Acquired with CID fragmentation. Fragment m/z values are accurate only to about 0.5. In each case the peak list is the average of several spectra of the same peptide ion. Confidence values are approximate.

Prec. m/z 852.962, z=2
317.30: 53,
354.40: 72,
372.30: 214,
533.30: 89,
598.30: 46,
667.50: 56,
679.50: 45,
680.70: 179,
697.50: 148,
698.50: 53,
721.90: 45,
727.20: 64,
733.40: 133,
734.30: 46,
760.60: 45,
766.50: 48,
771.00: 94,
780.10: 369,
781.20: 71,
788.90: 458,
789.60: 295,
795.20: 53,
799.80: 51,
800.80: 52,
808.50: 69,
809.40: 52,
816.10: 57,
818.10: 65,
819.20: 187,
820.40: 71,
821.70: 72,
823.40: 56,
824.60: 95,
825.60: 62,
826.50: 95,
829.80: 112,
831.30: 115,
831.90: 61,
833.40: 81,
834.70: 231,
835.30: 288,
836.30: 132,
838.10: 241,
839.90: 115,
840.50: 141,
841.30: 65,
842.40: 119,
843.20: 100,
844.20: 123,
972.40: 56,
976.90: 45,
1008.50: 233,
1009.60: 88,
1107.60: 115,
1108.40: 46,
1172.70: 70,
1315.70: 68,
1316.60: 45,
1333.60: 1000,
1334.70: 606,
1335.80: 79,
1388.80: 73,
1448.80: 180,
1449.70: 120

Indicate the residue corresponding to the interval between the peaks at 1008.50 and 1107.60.
A residue mass of 99.07, that of valine (V), matches the observed gap of 99.10.

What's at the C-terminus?
It is lysine (K).

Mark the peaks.
y3 at 317.30, b3-H2O at 354.40, b3 at 372.30, y5 at 533.30, b5 at 598.30, y12++ at 667.50, b6-H2O at 679.50, b6 at 697.50, b6 M+1 at 698.50, y7 at 733.40, y7 M+1 at 734.30, b14++ or y14-H2O++ at 780.10, y14++ at 788.90, b7-H2O at 826.50, parent-H2O++ at 844.20, b8 at 972.40, y9 at 1008.50, y9 M+1 at 1009.60, y10 at 1107.60, y10 M+1 at 1108.40, b10 at 1172.70, y12-H2O at 1315.70, y12 at 1333.60, y12 M+1 at 1334.70, b12 at 1388.80, y13 at 1448.80, y13 M+1 at 1449.70

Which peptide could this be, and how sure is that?
KKDPEVFQTVSEGLK - confident

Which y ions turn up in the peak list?
y3, y5, y7, y9, y10, y12, y13 and y14.

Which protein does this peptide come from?
EH domain-containing protein 3 (Ehd3, Q8R491), residues 12 to 26.

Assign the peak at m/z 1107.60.
The m/z 1107.60 peak is y10, meaning the last 10 residues (VFQTVSEGLK), charge 1+.